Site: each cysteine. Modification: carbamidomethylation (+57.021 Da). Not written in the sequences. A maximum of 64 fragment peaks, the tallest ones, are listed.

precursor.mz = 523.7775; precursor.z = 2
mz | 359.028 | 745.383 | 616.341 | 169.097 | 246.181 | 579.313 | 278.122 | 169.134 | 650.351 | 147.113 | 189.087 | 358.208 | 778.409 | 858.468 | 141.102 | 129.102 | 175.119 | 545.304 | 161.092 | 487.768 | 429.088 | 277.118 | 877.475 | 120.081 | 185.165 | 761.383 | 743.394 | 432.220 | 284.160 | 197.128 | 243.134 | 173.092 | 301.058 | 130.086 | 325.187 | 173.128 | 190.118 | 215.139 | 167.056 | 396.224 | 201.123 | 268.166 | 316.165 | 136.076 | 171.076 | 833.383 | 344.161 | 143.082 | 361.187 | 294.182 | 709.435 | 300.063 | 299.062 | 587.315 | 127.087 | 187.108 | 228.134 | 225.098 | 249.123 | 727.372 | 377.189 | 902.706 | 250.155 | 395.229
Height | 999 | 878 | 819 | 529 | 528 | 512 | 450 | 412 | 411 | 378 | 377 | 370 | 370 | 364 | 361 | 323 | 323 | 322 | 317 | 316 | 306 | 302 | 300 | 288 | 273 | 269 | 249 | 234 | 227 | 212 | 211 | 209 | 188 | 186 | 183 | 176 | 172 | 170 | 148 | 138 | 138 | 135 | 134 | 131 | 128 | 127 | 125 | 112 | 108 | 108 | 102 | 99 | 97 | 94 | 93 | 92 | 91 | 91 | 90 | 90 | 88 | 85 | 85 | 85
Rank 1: TSLEAIQER, near certain, 99%
Calculated mass: 1045.5404 Da | Share of listed intensity explained: 27% | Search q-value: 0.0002 | Taxon: Phaffia rhodozyma
Ion assignments:
y1: 175.119
y3: 432.220
y4: 545.304
y5: 616.341
y6: 745.383
y7: 858.468
b2: 189.087
b7: 743.394
y6-H2O: 727.372
b2-H2O: 171.076
b3-H2O: 284.160
a2: 161.092

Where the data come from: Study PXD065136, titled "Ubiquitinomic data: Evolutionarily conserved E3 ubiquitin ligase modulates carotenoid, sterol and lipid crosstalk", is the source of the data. Source species: Phaffia rhodozyma. Digestion: trypsin. Note that the data were acquired on Q Exactive HF-X with HCD fragmentation.